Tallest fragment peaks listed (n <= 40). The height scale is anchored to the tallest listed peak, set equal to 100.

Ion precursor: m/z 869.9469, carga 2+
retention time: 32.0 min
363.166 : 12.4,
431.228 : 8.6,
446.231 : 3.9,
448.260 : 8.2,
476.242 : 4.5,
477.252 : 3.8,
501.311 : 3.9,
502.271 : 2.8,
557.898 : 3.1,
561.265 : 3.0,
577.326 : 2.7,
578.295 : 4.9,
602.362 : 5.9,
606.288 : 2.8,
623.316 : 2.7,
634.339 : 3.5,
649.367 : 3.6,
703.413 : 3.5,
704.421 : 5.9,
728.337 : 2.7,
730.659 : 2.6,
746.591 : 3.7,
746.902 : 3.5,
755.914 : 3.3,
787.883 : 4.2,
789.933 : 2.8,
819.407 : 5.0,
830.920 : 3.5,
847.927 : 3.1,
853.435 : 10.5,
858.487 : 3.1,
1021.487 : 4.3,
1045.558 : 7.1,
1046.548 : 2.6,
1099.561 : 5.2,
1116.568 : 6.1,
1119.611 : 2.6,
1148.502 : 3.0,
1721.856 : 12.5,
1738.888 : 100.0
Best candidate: TFNLFANNNTTTRPK
Conf.: 99%
Modifications: none; Chemical formula: C76H119N23O24; Theoretical neutral mass: 1737.8798 Da; Precursor error: -0.3 ppm; Intensity explained: 58%; Backbone bonds with an ion: 8 of 14; Source protein: TonB-dependent receptor (CCNA_03574, A0A0H3CDQ6); Specificity: one end was not made by the enzyme; Order not fixed by the main ion series: F2-N3, T12-K15
Assigned peaks:
  501.31 y4
  602.36 y5
  703.41 y6
  1045.56 y9
  1116.57 y10
  819.41 y14^2
  363.17 b3
  476.24 b4
  623.32 b5
  1099.56 y10-NH3
  606.29 b5-NH3
  787.88 b14-H2O^2
  1738.89 precursor

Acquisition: The sample was obtained from Caulobacter vibrioides NA1000. Conditions of this sample: strain: NA1000; medium: PYE. Cleavage enzyme: trypsin. The peptides were measured on timsTOF Pro.